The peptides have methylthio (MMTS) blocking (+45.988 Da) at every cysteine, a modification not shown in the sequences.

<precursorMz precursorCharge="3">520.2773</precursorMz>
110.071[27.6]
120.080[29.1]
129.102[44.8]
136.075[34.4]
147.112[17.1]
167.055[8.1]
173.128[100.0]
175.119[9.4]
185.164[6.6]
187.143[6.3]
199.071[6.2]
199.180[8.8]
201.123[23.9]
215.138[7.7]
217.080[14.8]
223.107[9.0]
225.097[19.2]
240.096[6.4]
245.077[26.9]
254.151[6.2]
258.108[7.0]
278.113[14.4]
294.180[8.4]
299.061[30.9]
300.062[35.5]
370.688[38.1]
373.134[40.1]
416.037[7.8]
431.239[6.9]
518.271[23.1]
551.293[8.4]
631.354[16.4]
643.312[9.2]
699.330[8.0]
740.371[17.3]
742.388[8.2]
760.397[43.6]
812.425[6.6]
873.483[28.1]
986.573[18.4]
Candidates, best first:
  TVDEQLIEISHFK (near certain)
Calculated monoisotopic mass: 1557.8039 Da | Explained intensity: 65% | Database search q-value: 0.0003 | Observed mass: 1557.810 Da | Order not fixed by the main ion series: T1-V2, D3-Q5
Fragment matches:
110.071[27.6] <H immonium>
120.080[29.1] <F immonium>
129.102[44.8] <y1-H2O>
136.075[34.4] <?>
147.112[17.1] <y1>
167.055[8.1] <?>
173.128[100.0] <a2>
175.119[9.4] <?>
185.164[6.6] <?>
187.143[6.3] <?>
199.071[6.2] <?>
199.180[8.8] <?>
201.123[23.9] <b2>
215.138[7.7] <?>
217.080[14.8] <int DE-CO>
223.107[9.0] <?>
225.097[19.2] <int SH>
240.096[6.4] <int EQ-H2O>
245.077[26.9] <int DE>
254.151[6.2] <?>
258.108[7.0] <int EQ>
278.113[14.4] <?>
294.180[8.4] <y2>
299.061[30.9] <?>
300.062[35.5] <?>
370.688[38.1] <?>
373.134[40.1] <int DEQ>
416.037[7.8] <?>
431.239[6.9] <y3>
518.271[23.1] <y4>
551.293[8.4] <?>
631.354[16.4] <y5>
643.312[9.2] <?>
699.330[8.0] <?>
740.371[17.3] <?>
742.388[8.2] <y6-H2O>
760.397[43.6] <y6>
812.425[6.6] <?>
873.483[28.1] <y7>
986.573[18.4] <y8>

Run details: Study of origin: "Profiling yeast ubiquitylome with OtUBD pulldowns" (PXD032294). The sample under study is from Saccharomyces cerevisiae. Conditions of this sample: material: whole cell lysate, affinity pulldown eluate; medium: YPD; time: mid-exponential phase. The protease here was trypsin. Measured on Q Exactive.